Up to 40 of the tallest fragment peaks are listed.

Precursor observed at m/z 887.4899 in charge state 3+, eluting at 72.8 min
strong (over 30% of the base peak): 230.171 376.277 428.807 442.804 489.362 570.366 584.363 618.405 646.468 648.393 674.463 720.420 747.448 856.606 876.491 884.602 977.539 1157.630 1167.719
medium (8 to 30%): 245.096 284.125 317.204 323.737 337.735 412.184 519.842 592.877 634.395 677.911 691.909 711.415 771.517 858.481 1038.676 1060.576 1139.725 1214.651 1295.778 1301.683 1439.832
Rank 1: (+229.16)-SK(+229.16)PLPGEQSGPM(+15.99)TEEELK(+229.16) (99%)
PTMs: a TMT 6/10/11-plex tag on the N-terminus, a TMT 6/10/11-plex tag on K2, oxidation on M12 and a TMT 6/10/11-plex tag on K18
Molecular formula: C107[13C]12H197N24[15N]3O38S
Calculated mass: 2659.4347 Da
Error: +4.9 ppm
Bond coverage: 15 of 17
Organism: Desulfitobacterium hafniense
Residues whose order the peaks leave open: P5-G6, P11-M12
Matched peaks: tag ion 230.171; b4 884.602; y1 376.277; b2 674.463; y2 489.362; y6 977.539; y4 747.448; a4 856.606; y5 876.491; b7 2+ 584.363; b4 2+ 442.804; y3 618.405; b8 2+ 648.393; b7 1167.719; y8-CH4SO 1157.630; b10 2+ 720.420; a2 646.468; y9-CH4SO 1214.651; y7-CH4SO 1060.576; b9 2+ 691.909; y10-CH4SO 1301.683; b6 2+ 519.842; b8 1295.778; b2 2+ 337.735; a7 1139.725; b10 1439.832; int(PGE) 284.125; b10-H2O 2+ 711.415; y5-H2O 858.481; b3 771.517; b1 317.204; int(PM(+15.99)) 245.096; b6 1038.676; int(PGEQ) 412.184

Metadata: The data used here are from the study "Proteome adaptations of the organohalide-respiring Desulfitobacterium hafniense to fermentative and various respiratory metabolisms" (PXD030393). The sample originates from Desulfitobacterium hafniense DCB-2. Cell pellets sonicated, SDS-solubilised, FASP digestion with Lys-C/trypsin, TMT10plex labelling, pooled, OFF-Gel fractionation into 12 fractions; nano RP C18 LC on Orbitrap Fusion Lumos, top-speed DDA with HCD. Sample conditions: strain: DCB-2; material: cells; extract: OFF-Gel peptide fraction; fraction: 02. Protease: trypsin. Fragmentation by HCD; spectra measured on Orbitrap Fusion Lumos.